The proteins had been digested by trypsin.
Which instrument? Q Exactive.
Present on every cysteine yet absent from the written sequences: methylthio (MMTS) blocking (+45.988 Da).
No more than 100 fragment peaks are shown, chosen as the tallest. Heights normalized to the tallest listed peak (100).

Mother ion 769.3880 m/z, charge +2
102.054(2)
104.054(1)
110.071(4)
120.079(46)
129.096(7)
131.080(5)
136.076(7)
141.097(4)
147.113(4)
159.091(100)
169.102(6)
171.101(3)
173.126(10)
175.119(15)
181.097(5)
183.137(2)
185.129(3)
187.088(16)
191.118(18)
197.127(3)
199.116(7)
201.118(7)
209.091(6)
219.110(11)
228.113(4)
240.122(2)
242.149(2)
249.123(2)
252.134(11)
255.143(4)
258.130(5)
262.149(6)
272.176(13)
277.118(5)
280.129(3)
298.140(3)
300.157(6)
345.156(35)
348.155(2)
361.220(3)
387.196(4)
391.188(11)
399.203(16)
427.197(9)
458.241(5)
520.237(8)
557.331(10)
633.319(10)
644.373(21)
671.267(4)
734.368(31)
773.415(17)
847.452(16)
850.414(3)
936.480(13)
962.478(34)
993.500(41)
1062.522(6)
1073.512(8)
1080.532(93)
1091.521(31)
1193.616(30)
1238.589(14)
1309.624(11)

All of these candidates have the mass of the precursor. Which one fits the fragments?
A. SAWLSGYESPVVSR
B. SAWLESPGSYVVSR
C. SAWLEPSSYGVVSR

Candidate A: SAWLSGYESPVVSR.

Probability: 0.99
Labelled peaks: 159.091 Imm-W | 1080.532 y(10) | 993.500 y(9) | 345.156 b(3) | 1193.616 y(11) | 644.373 y(6) | 773.415 y(7) | 175.119 y(1) | 936.480 y(8) | 136.076 Imm-Y | 1062.522 y(10)-H2O | 262.149 y(2) | 458.241 b(4) | 131.080 a(2) | 361.220 y(3) | 197.127 PV internal | 102.054 Imm-E
Another precursor seems to contribute: EPAFEDITLESER, 2+, precursor 768.37. Ions: 298.140 b(3) | 520.237 y(4) | 633.319 y(5) | 734.368 y(6) | 847.452 y(7) | 962.478 y(8) | 1091.521 y(9) | 1238.589 y(10) | 1309.624 y(11)